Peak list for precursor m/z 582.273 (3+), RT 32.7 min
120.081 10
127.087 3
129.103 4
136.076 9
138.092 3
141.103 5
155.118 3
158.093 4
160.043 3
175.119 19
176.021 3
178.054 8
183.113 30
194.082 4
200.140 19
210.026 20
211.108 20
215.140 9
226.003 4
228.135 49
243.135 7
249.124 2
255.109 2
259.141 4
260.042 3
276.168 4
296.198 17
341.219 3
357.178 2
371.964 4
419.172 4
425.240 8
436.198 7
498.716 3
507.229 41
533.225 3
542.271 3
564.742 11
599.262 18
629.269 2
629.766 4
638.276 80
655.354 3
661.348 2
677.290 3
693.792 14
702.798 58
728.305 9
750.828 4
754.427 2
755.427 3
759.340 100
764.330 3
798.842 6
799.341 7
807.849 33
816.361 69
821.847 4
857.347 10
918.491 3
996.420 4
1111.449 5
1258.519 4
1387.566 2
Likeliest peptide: LNLEFDREEYC[Carbamidomethyl]TR [99%]
Molecular formula: C74H113N21O26S | Calculated mass: 1743.7886 Da | Matched intensity: 79% | Bonds covered: 12 of 12 | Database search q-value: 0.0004 | Organism: Candidatus Nitrospira | Neutral mass: 1743.797 Da
Peak identities:
120.081: imm(F)
136.076: imm(Y)
158.093: y1-NH3
175.119: y1
200.140: a2
211.108: b2-NH3
215.140: internal-LE-CO
228.135: b2
243.135: internal-LE
259.141: y2-NH3
276.168: y2
341.219: b3
357.178: internal-NLE
419.172: y3-NH3
436.198: y3
498.716: y7-NH3++
507.229: y7++
564.742: y8++
599.262: y4
629.269: y9-H2O++
629.766: y9-NH3++
638.276: y9++
693.792: y10-H2O++
702.798: y10++
728.305: y5
750.828: y11-NH3++
759.340: y11++
807.849: y12-NH3++
816.361: y12++
857.347: y6
996.420: y7-NH3
1111.449: y8-NH3
1258.519: y9-NH3
1387.566: y10-NH3

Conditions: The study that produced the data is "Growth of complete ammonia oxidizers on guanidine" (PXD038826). The origin of the sample is Candidatus Nitrospira inopinata. Peptides were produced with trypsin as the protease. Spectra were recorded on Q Exactive HF using HCD fragmentation.